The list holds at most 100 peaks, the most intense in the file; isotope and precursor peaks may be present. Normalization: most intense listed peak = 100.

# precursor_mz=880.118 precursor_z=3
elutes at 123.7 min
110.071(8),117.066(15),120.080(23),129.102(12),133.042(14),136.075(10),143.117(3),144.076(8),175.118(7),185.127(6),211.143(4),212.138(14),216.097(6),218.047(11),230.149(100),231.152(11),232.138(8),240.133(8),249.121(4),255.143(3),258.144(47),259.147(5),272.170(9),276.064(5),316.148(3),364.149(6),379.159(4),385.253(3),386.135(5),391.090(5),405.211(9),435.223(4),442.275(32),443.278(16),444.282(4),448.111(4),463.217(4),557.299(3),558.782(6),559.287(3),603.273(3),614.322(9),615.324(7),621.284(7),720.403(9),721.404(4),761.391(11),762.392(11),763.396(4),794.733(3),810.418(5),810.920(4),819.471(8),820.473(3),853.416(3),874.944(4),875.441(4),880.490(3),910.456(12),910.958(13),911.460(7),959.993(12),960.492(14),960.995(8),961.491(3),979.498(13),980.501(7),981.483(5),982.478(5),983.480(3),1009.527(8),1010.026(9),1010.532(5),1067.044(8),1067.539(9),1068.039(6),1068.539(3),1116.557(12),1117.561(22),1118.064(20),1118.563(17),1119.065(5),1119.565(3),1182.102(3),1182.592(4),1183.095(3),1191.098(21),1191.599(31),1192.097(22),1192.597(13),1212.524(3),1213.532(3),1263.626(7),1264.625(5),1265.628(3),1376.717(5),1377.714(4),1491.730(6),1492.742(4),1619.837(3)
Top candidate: [+57.0215]-SLFTDVVAEKDLFHC[+57.0215]VSFTLPR [70%]; alternatively something unlisted [30%]
Observed mass: 2637.332 Da
Fragment ions:
  230.149 a2
  258.144 b2
  1191.599 y20++ 13C
  120.080 Imm-F
  1192.097 y20++ 13C2
  1117.561 y19++
  1191.098 y20++
  1118.064 y19++ 13C
  1118.563 y19++ 13C2
  117.066 a1
  960.492 y16++ 13C
  133.042 Imm-C(cam)
  979.498 y8
  1192.597 y20++ 13C3
  910.958 y15++ 13C
  910.456 y15++
  1116.557 y9
  959.993 y16++
  231.152 a2 13C
  1010.026 y17++ 13C
  1067.539 y18++ 13C
  272.170 y2
  720.403 y6
  405.211 b3
  240.133 b2-H2O
  1009.527 y17++
  110.071 Imm-H
  819.471 y7
  960.995 y16++ 13C2
  1067.044 y18++
  911.460 y15++ 13C2
  621.284 b5
  980.501 y8 13C
  175.118 y1
  1263.626 y10
  1068.039 y18++ 13C2
  558.782 y9++
  1491.730 y12
  364.149 int FTD
  259.147 b2 13C
  1010.532 y17++ 13C2
  1119.065 y19++ 13C3
  810.418 y13++
  1264.625 y10 13C
  1376.717 y11
  463.217 int FTDV
  1492.742 y12 13C
  810.920 y13++ 13C
  874.944 y14++
  875.441 y14++ 13C
  721.404 y6 13C
  249.121 int FT
  1377.714 y11 13C
  211.143 int LP
  435.223 int VSFT
  820.473 y7 13C
  1068.539 y18++ 13C3
  385.253 y3
  1182.102 y20-H2O++
  255.143 y2-NH3
  1619.837 y13
  559.287 y9++ 13C
  1265.628 y10 13C2
  603.273 b5-H2O
  961.491 y16++ 13C3
  316.148 int TDV

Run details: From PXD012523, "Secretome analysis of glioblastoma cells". Biological source: Homo sapiens. Recorded for this sample: strain: LN308 glioblastoma cell line; material: conditioned medium (secretome); medium: serum-free DMEM; extract: ethanol-precipitated proteins, tryptic digest. Proteolysis was carried out with trypsin. Measured on Q Exactive (HCD).